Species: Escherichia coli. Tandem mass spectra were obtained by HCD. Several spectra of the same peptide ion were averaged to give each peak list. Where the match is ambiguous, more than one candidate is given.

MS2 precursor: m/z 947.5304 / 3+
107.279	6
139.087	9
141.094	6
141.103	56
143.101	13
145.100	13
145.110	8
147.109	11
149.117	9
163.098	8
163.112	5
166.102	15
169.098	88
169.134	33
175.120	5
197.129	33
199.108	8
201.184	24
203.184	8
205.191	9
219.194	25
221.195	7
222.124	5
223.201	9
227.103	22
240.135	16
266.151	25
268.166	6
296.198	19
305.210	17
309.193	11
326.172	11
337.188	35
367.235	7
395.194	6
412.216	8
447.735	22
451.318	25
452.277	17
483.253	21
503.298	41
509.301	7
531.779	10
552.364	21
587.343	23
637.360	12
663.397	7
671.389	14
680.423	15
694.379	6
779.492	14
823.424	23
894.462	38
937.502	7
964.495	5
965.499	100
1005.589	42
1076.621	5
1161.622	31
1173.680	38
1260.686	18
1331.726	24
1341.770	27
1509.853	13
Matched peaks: b7 at 965.50; AP internal at 169.10; AP-CO internal at 141.10; y6 at 1005.59; y6 2+ at 503.30; b6 at 894.46; y8 at 1173.68; APAP internal at 337.19; PV-CO internal at 169.13; PV internal at 197.13; b9 at 1161.62; y10 at 1341.77; PAP internal at 266.15; y1 at 451.32; b11 at 1331.73; y8 2+ at 587.34; b5 at 823.42; PE internal at 227.10; y2 at 552.36; PVV internal at 296.20; b10 at 1260.69; intact tag at 305.21; b1 at 452.28; AAP internal at 240.14; y3 at 680.42; y4 at 779.49; y10 2+ at 671.39; y12 at 1509.85; b3 at 637.36; PEV internal at 326.17; PE-CO internal at 199.11; a7 at 937.50; y3-NH3 at 663.40; APVV internal at 367.24; b2 at 509.30; APV internal at 268.17; PAPE internal at 395.19; b4 at 694.38; y7 at 1076.62
Best candidate: [+304.2054]-FGQGEAAPVVAPAPAPAPEVQTK[+304.2054]
Probability correct: 0.99
Other possibilities: none in contention
PTMs: an iTRAQ 8-plex tag on the N-terminus and an iTRAQ 8-plex tag on K23 | Chemical formula: C115[13C]14H206N32[15N]2O37 | Explained intensity: 78% | Bond coverage: 18 of 22 | Protein's organism: Escherichia coli | Order not fixed by the main ion series: P8-V9, P12-A13, P14-A15, P18-E19